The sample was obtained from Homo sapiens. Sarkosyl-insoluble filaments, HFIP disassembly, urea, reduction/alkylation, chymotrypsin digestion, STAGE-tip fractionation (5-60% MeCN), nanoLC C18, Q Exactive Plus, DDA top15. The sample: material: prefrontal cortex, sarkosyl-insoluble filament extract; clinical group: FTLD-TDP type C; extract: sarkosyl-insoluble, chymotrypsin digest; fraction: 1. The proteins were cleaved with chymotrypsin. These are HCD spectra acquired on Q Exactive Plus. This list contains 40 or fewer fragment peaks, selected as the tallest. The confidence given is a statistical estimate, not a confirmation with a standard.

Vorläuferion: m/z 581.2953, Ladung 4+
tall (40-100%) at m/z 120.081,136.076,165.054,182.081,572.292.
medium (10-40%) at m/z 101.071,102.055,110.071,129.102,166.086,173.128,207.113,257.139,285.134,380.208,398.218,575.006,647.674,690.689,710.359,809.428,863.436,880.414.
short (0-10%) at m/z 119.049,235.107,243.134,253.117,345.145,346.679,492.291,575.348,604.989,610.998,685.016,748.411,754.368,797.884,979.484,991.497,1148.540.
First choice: HFLPSQVIDHGRVPTQQEAY (0.90)
Elemental formula: C104H156N30O31 | Theoretical neutral mass: 2321.1553 Da | Error: -1.4 ppm | Bond coverage: 8 of 19 | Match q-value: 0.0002 | Stretches of unproven order: H1-F2, P4-Q6, I8-Q16
Marked peaks:
182.081 y1 +Y
253.117 y2 +A
285.134 b2 +HF
398.218 b3 +L
710.359 b6 +PSQ
809.428 b7 +V
604.989 b16^3
647.674 b17^3 +Q
690.689 b18^3 +E
235.107 y2-18
380.208 b3-18
346.679 b6-18^2
257.139 a2
101.071 imm. Q
102.055 imm. E
110.071 imm. H
120.081 imm. F
136.076 imm. Y